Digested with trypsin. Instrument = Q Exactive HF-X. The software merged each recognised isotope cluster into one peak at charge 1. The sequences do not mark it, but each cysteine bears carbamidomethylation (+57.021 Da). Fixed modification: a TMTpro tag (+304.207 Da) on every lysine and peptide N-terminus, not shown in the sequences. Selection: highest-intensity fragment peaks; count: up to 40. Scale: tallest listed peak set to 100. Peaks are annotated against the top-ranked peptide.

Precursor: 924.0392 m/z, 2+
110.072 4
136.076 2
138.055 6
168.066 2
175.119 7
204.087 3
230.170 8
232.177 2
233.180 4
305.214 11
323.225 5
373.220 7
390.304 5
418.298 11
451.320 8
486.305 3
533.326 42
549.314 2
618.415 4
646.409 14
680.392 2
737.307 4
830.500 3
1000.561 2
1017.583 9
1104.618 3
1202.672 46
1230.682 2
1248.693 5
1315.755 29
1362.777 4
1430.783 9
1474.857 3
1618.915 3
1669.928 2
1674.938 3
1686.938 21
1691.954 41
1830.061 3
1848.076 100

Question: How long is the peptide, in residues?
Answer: Residues: 14.

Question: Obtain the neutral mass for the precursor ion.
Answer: The neutral mass is 1846.064 Da, from (m/z − 1.00728) × 2.

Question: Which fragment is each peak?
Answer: 175.12 -> y1 +R, 373.22 -> y3 +PT, 486.31 -> y4 +I, 1017.58 -> y9, 1104.62 -> y10 +S, 418.30 -> b1 +L, 533.33 -> b2 +D, 646.41 -> b3 +I, 830.50 -> b5 +PS, 1248.69 -> b9, 1474.86 -> b11 +II, 1000.56 -> y9-NH3, 1230.68 -> b9-H2O, 390.30 -> a1, 618.42 -> a3, 110.07 -> imm(H), 305.21 -> whole tag

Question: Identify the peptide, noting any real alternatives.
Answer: LDIPSPPSHIIPTR (99%)